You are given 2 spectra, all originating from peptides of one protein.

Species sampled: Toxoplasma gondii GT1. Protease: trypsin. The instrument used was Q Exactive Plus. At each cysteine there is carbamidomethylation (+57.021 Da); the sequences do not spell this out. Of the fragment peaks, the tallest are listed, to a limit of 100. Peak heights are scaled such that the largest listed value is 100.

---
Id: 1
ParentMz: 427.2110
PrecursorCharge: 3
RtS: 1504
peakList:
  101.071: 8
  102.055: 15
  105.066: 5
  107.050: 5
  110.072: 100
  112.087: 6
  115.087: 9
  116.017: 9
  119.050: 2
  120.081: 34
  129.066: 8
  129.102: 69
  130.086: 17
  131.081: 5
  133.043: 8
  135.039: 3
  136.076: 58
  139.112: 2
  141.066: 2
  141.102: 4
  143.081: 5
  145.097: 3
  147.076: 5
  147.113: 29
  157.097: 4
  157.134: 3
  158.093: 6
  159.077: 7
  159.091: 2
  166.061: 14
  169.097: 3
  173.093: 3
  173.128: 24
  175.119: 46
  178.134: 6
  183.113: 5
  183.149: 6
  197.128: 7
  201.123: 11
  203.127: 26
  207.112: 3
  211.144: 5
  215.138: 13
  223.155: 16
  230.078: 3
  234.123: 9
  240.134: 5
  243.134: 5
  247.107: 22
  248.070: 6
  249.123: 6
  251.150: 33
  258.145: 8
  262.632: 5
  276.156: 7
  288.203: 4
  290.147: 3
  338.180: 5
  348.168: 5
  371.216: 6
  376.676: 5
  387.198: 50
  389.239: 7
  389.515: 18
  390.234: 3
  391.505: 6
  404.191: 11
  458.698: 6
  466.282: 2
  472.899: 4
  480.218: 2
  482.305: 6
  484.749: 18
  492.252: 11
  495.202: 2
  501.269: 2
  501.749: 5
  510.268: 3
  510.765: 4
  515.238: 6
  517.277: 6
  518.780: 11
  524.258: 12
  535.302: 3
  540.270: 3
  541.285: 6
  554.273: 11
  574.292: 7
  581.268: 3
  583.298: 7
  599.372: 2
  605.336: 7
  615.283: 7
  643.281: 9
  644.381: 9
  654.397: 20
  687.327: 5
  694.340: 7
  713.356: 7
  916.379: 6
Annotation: 110.072 [immonium H]; 136.076 [immonium Y]; 387.198 [y3]; 175.119 [y1]; 251.150 [b2]; 389.515 [y9^3]; 223.155 [a2]; 524.258 [y4]; 515.238 [y8^2]; 916.379 [y7]; 112.087 [immonium R-17]; 158.093 [y1-17]; 458.698 [y7^2]; 687.327 [y5]; 262.632 [y4^2]; 240.134 [b4^2]; 290.147 [y2]; 480.218 [int HIDN]
Interpretation: LHIDNYHPDR, high

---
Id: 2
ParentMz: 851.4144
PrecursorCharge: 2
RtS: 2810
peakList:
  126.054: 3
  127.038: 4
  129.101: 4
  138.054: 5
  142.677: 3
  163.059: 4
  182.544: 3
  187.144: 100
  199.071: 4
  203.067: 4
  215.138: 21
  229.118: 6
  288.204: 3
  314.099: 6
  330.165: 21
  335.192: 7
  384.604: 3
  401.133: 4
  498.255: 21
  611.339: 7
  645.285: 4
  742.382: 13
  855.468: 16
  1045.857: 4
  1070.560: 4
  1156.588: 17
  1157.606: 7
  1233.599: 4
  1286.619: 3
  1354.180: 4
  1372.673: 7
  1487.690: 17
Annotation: 187.144 [a2]; 498.255 [y4]; 330.165 [b3]; 215.138 [b2]; 1156.588 [y10]; 1487.690 [y13]; 855.468 [y7]; 742.382 [y6]; 611.339 [y5]; 1372.673 [y12]; 335.192 [y3]; 229.118 [int LD]; 129.101 [y1-18]; 203.067 [int DS]
Interpretation: TLDSESDVLMIYSTK, high

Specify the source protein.
Elongation factor 2 family protein (TGGT1_286080, S7UP08).

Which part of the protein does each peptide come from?
LHIDNYHPDR (340-349), TLDSESDVLMIYSTK (504-518).

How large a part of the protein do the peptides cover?
The sequence coverage is 25 of 1008 residues, equal to 2%.